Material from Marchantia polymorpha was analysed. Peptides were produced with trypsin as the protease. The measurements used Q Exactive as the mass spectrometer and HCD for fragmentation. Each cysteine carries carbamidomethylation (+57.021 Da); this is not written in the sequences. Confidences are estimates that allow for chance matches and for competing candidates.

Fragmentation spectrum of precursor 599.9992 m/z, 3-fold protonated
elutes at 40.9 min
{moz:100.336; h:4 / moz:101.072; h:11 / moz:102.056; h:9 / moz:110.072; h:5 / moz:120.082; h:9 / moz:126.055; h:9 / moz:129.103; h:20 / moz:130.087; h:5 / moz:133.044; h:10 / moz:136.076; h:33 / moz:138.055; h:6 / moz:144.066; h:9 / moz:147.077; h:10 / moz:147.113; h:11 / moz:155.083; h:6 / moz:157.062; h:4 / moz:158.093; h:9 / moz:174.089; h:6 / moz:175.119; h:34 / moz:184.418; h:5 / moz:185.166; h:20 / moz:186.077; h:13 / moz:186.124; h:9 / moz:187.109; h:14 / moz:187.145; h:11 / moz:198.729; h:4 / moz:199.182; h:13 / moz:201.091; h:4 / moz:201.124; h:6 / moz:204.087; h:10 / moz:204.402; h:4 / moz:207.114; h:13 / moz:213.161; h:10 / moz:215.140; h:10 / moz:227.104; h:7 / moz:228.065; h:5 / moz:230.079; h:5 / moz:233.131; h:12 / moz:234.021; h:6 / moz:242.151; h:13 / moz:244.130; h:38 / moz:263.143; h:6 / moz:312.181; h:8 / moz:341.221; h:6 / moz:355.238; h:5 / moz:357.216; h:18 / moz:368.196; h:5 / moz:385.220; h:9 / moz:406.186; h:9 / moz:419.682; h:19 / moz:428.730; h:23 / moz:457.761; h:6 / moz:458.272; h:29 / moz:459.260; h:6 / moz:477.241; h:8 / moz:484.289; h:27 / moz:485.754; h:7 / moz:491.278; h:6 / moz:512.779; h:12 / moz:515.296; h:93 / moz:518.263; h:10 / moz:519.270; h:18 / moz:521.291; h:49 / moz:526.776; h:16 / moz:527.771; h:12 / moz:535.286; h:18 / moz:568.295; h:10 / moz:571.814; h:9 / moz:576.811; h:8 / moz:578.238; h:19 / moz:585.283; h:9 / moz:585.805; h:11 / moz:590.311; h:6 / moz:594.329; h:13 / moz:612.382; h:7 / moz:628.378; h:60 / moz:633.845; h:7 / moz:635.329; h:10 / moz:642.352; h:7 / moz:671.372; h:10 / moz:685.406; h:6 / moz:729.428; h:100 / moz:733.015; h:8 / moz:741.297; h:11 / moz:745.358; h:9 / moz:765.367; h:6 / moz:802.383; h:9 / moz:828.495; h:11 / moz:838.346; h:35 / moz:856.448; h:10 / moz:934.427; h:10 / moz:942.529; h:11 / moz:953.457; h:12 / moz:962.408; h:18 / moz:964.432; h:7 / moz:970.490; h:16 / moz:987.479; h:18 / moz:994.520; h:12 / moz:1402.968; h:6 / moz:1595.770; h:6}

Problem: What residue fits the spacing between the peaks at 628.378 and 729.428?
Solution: The step is 101.050; threonine (T) has residue mass 101.048 and matches it.

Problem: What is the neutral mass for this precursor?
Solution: That works out to 1796.976 Da: (m/z − 1.00728) × 3.

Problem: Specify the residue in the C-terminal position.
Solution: That is arginine (R).

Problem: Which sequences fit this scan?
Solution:
#1 VREVKEDNVTLGPSVR (high)

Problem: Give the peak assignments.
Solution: 175.119 = y1, 458.272 = y4, 515.296 = y5, 628.378 = y6, 729.428 = y7, 828.495 = y8, 942.529 = y9, 385.220 = b3, 484.289 = b4, 612.382 = b5, 856.448 = b7, 428.730 = b7++, 970.490 = b8, 485.754 = b8++, 535.286 = b9++, 585.805 = b10++, 642.352 = b11++, 158.093 = y1-NH3, 368.196 = b3-NH3, 477.241 = b8-NH3++, 526.776 = b9-NH3++, 576.811 = b10-H2O++, 633.845 = b11-NH3++, 594.329 = precursor-NH3+++, 155.083 = int. GP, 187.109 = int. SV, 187.145 = int. TL-CO, 201.124 = int. VT, 215.140 = int. TL, 230.079 = int. DN, 357.216 = int. EVK, 102.056 = immonium E
Another precursor seems to contribute: RFNTPEGCPYGDACR [z=3] - 406.186 = y3, 519.270 = b4, 578.238 = y5, 741.297 = y6, 802.383 = b7